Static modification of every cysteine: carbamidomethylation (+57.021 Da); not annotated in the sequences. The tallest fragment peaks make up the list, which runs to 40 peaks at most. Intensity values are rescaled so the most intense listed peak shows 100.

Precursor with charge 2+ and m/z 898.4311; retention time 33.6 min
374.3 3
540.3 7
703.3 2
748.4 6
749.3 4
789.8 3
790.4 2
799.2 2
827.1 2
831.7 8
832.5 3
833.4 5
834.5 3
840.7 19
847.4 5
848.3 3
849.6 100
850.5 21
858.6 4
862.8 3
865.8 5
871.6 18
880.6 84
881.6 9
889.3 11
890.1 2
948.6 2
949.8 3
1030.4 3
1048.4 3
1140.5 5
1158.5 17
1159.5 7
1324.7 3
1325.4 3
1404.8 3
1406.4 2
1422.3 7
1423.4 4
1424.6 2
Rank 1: KASSPS[+79.9663]PLTVGTAESQR
Chance of being right: 95%
Modified residues: phosphorylation on S6 | Chemical formula: C71H123N22O30P | Mass error: -2.0 ppm | Bond coverage: 5 of 16 | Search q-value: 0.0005 | Order not fixed by the main ion series: K1-S4, P5-S6, P7-L8, G11-R17
Annotation: 748.4 (y7+), 847.4 (y8+), 948.6 (y9+), 1158.5 (y11+), 374.3 (b4+), 1048.4 (b10+), 1140.5 (y11-H2O+), 1324.7 (y13-H3PO4+), 540.3 (b6-H3PO4+), 1030.4 (b10-H2O+), 849.6 (prec-H3PO4++), 889.3 (prec-H2O++), 1159.5 (y11+ isotope)

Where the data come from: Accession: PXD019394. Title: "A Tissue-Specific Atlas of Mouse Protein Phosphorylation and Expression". The analysed material came from Mus musculus. Sample conditions: run type: fraction series; material: testis; extract: phosphopeptides, SCX-IMAC enrichment; fraction: 10. The protease used was trypsin. Fragmentation: CID; instrument: LTQ Orbitrap. Expect fragment mass errors of up to 0.5 m/z.